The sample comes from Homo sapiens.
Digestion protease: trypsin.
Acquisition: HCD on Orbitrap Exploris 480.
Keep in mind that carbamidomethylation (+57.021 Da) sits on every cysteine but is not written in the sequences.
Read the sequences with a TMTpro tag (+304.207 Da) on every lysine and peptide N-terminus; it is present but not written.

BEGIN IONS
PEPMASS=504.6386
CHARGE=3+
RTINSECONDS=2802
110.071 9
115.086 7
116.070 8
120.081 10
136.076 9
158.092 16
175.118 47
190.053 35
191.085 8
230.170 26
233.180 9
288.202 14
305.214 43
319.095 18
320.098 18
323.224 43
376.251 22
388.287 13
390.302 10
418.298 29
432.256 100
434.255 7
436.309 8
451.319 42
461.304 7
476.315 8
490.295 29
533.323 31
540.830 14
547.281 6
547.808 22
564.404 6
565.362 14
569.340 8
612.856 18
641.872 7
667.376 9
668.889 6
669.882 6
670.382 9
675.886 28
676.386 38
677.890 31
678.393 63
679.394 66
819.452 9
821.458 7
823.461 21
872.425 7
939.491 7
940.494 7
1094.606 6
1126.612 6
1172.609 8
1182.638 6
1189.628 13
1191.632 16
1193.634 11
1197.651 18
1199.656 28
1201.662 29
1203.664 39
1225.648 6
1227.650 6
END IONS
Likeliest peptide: LN[Deamidated]KDGSLR
Assignment confidence: confident
Formula: C53[13C]14H116N14[15N]4O20
Precursor mass error: -1.6 ppm
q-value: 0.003
Precursor neutral mass: 1510.894 Da
Explained peaks: y_4 at 432.256, y_1 at 175.118, intact tag at 305.214, b_2 at 533.323, y_6^2 at 490.295, b_1 at 418.298, y_7^2 at 547.808, b_6^2 at 612.856, y_1-NH3 at 158.092, b_4^2 at 540.830, y_2 at 288.202, a_1 at 390.302, b_5^2 at 569.340, y_5 at 547.281, y_7 at 1094.606